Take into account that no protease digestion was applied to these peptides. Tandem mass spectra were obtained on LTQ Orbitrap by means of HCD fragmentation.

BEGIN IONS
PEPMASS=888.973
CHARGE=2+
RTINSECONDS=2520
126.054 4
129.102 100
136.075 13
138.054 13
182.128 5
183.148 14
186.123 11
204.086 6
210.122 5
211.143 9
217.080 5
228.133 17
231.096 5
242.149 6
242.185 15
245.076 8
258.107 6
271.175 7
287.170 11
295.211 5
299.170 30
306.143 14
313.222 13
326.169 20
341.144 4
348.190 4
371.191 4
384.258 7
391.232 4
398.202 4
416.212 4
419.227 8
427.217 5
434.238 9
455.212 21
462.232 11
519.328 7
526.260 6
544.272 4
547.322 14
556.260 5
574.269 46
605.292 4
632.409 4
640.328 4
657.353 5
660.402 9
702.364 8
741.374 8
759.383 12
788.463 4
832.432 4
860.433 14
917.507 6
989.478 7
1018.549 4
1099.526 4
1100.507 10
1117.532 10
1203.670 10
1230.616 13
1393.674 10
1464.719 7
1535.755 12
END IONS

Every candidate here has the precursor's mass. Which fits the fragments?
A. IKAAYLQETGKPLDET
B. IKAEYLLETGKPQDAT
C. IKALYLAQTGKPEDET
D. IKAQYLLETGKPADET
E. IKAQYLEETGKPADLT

(A)

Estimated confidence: almost certain, 99%
Ion assignments:
m/z 574.269: y5
m/z 455.212: int PLDE
m/z 326.169: int PLD
m/z 242.185: b2
m/z 547.322: b5
m/z 183.148: int PL-28
m/z 306.143: int AAY
m/z 860.433: y8
m/z 136.075: Imm-Y
m/z 1230.616: y11
m/z 313.222: b3
m/z 1535.755: y14
m/z 759.383: y7
m/z 186.123: int GK
m/z 287.170: int TGK
m/z 1393.674: y12
m/z 1203.670: b11
m/z 1100.507: y10-17
m/z 1117.532: y10
m/z 211.143: int PL
m/z 434.238: int KAAY
m/z 660.402: b6
m/z 702.364: y6
m/z 245.076: int DE
m/z 419.227: int AAYL
m/z 741.374: y7-18
m/z 989.478: y9
m/z 519.328: a5
m/z 271.175: int KAA
m/z 384.258: b4
m/z 1464.719: y13
m/z 917.507: b8
m/z 242.149: int LQ
m/z 258.107: int QE
m/z 556.260: y5-18
m/z 295.211: b3-18
m/z 231.096: y2-18
m/z 217.080: int DE-28
m/z 371.191: int LQE
m/z 832.432: y15^2
m/z 1099.526: y10-18
m/z 1018.549: b9
m/z 788.463: b7
m/z 632.409: a6
m/z 348.190: int AYL
m/z 416.212: int ETGK